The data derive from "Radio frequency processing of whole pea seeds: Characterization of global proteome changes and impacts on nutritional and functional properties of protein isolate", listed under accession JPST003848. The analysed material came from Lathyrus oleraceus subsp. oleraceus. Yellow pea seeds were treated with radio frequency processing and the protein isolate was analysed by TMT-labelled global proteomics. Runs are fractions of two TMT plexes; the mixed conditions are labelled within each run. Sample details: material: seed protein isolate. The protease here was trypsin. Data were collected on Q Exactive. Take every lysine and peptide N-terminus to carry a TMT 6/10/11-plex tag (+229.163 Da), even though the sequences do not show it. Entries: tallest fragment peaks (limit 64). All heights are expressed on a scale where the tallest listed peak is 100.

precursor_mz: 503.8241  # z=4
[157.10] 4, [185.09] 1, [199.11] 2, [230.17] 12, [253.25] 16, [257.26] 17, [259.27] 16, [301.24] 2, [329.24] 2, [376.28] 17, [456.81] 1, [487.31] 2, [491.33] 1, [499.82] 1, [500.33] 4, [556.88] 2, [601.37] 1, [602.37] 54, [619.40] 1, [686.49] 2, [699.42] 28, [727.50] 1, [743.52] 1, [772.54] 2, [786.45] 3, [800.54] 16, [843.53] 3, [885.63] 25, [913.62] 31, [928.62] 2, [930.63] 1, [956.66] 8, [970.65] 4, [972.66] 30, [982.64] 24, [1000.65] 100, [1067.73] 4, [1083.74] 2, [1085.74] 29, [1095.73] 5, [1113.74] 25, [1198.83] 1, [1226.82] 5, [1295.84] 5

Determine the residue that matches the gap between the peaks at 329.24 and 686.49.
Difference 357.25, in line with lysine (K) with a TMT 6/10/11-plex tag (residue mass 357.26).

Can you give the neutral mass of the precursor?
Neutral mass = 4 × (m/z − 1.00728) = 2011.267 Da.

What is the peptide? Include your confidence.
VKGGLSIISPPEK
How sure: 0.99
Also possible: none

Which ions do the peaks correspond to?
157.10 -> SP-CO internal; 185.09 -> SP internal; 230.17 -> tag ion; 301.24 -> a(1); 329.24 -> b(1); 376.28 -> y(1); 487.31 -> y(2)-H2O; 602.37 -> y(3); 686.49 -> b(2); 699.42 -> y(4); 743.52 -> b(3); 772.54 -> a(4); 786.45 -> y(5); 800.54 -> b(4); 885.63 -> a(5); 913.62 -> b(5); 972.66 -> a(6); 982.64 -> b(6)-H2O; 1000.65 -> b(6); 1085.74 -> a(7); 1095.73 -> b(7)-H2O; 1113.74 -> b(7); 1198.83 -> a(8); 1226.82 -> b(8); 1295.84 -> b(9)-H2O

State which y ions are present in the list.
y1, y3, y4 and y5.

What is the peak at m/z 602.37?
That peak, m/z 602.37, is y(3): the last 3 residues (PEK), charge 1+.

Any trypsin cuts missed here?
1, located after K2.

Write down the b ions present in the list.
b1, b2, b3, b4, b5, b6, b7 and b8.